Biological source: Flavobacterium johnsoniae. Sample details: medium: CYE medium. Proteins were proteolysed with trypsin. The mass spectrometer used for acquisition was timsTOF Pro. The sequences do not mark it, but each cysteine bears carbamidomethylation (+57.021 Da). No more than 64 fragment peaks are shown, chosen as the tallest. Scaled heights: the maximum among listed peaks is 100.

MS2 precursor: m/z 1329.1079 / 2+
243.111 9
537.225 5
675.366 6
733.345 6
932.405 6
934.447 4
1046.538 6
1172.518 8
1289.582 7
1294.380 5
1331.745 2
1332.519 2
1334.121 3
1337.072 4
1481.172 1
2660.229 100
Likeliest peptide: TTIQSSDFSSGSYSYIEEGDKDLK (60%)
Observed mass: 2656.201 Da
Ion assignments:
675.366	y6
733.345	b7
1046.538	y9